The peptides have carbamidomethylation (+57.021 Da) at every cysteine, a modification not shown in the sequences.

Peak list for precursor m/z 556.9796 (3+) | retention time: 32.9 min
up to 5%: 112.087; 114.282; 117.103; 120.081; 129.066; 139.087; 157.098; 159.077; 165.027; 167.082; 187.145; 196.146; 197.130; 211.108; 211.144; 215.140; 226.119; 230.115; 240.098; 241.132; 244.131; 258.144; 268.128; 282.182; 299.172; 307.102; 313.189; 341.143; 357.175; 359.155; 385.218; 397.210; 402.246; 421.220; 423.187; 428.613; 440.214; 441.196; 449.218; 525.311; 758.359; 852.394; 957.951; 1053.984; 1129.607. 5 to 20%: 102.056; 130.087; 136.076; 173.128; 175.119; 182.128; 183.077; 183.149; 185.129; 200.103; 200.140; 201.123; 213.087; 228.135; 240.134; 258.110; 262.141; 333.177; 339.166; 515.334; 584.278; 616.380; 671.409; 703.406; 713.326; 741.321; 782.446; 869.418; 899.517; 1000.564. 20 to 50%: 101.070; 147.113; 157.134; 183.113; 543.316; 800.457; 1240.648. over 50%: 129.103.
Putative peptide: LAQVQETVEKPIADK
Posterior probability: 99%
Mods: none; Molecular formula: C73H125N19O25; Calculated monoisotopic mass: 1667.9094 Da; Cleavages seen: 11 of 14; Protein: Hsp70 family protein (FUT82_10925, A0A0B7GT10); Protein positions: 283-297; Neutral mass: 1667.917 Da; Residues the ladder does not order: L1-A2, V4-Q5, P11-I12
Peaks accounted for: {"147.113": "y1", "262.141": "y2", "333.177": "y3", "543.316": "y5", "671.409": "y6", "800.457": "y7", "899.517": "y8", "1000.564": "y9", "1129.607": "y10", "185.129": "b2", "313.189": "b3", "129.103": "y1-H2O", "130.087": "y1-NH3", "244.131": "y2-H2O", "525.311": "y5-H2O", "782.446": "y7-H2O", "1240.648": "y11-NH3", "157.134": "a2", "282.182": "int. PIA", "299.172": "int. AQV", "339.166": "int. VQE-H2O", "357.175": "int. VQE", "359.155": "int. QET", "397.210": "int. PIAD", "101.070": "Imm-Q", "102.056": "Imm-E"}

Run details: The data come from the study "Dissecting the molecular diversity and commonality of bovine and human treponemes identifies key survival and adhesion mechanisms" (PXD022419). Conditions of this sample: material: cell pellet. The peptides result from digestion with trypsin. Spectra from Q Exactive.